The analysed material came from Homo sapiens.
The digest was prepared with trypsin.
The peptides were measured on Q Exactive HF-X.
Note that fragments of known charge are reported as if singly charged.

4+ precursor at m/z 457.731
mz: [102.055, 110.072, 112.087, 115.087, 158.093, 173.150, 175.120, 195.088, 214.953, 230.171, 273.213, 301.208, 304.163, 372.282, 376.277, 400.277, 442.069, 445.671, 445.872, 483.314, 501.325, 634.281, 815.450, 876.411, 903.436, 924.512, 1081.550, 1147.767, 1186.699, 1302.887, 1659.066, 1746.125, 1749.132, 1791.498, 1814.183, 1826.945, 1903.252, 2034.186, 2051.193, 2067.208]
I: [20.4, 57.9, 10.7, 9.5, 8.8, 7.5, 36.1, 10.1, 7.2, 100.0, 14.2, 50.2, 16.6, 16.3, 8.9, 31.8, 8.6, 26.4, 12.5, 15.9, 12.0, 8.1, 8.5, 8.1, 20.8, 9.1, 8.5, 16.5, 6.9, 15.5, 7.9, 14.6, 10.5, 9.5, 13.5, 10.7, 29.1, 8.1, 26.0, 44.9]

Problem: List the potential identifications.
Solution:
#1 [+229.1629]-AVTEQGHELSNEER, firm

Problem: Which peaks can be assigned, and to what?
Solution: cleaved tag (230.17); imm(H) (110.07); b1+ (301.21); y1+ (175.12); b2+ (400.28); imm(E) (102.06); y2+ (304.16); a2+ (372.28); b3-H2O+ (483.31); a1+ (273.21); b3+ (501.33); imm(R-NH3) (112.09); y1-NH3+ (158.09); b8+ (1081.55); b6+ (815.45); y7+ (876.41); y5+ (634.28)

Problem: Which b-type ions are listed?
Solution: b1, b2, b3, b6 and b8.